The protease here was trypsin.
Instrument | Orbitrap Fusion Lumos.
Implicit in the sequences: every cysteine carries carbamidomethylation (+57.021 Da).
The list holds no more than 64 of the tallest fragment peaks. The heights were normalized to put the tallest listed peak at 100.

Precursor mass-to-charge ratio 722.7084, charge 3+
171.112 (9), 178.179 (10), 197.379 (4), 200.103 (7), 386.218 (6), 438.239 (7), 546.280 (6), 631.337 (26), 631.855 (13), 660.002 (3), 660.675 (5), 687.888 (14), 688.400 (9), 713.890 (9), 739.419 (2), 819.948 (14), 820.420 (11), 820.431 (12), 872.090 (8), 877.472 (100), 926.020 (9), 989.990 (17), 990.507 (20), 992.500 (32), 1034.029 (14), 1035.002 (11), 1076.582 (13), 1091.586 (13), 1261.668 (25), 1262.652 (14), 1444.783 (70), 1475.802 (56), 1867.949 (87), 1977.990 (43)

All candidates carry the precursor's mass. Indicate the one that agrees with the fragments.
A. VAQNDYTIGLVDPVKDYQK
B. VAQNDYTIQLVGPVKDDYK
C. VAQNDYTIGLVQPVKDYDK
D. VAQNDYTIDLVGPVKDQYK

A. A count of matched b and y ions gives 13 for A, 8 for B, 11 for C and 10 for D.

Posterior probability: 99%
Peaks accounted for:
mz,ion
171.112,b(2)
200.103,internal AQ
438.239,y(3)
546.280,y(9)^2
631.337,y(11)^2
687.888,y(12)^2
819.948,y(14)^2
877.472,y(7)
989.990,y(17)-NH3^2
992.500,y(8)
1034.029,y(18)^2
1091.586,y(9)
1261.668,y(11)
1475.802,y(13)
1867.949,y(16)
1977.990,y(17)-H2O